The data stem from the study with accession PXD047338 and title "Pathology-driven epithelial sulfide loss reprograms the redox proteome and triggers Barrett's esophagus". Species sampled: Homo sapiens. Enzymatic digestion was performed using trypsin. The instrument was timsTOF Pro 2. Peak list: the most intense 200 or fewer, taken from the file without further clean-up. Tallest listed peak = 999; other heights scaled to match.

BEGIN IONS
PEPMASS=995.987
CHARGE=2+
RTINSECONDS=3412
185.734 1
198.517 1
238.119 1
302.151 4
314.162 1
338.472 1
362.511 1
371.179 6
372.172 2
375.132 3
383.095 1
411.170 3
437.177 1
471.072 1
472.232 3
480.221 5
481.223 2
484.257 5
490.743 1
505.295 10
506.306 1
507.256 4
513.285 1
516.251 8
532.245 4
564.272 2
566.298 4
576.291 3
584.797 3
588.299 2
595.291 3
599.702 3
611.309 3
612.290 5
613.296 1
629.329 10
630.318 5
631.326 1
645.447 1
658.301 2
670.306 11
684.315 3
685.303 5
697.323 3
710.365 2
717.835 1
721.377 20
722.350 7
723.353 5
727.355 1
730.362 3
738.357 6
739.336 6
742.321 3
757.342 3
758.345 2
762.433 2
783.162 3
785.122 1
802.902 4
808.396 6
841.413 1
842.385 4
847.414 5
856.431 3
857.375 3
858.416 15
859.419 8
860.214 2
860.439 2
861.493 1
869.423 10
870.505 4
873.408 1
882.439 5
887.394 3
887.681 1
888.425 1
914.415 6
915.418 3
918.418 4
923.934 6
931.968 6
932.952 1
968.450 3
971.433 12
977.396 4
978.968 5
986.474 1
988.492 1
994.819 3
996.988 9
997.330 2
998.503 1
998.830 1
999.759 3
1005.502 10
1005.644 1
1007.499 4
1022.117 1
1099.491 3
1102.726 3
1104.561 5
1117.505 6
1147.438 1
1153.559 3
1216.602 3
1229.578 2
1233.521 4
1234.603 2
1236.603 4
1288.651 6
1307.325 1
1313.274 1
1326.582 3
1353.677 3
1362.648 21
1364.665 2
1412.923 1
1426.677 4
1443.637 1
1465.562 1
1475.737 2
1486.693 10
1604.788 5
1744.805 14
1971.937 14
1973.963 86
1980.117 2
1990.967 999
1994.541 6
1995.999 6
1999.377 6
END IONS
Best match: GATASQLEEVFHSEKETK - 0.60
Identified fragments: 505.295 y_4, 516.251 b_6, 611.309 b_7-H2O, 612.290 b_7-NH3, 613.296 b_7-NH3 isotope, 629.329 b_7, 670.306 b_13-H2O++, 721.377 y_6, 841.413 y_7-NH3, 858.416 y_7, 859.419 a_9, 887.394 b_9, 914.415 b_17-NH3++, 931.968 y_16++, 968.450 b_10-H2O, 986.474 b_10, 988.492 y_8-NH3, 1005.502 y_8, 1104.561 y_9, 1216.602 y_10-NH3, 1362.648 y_11, 1475.737 y_12, 1486.693 b_14, 1744.805 y_15-NH3, 1990.967 prec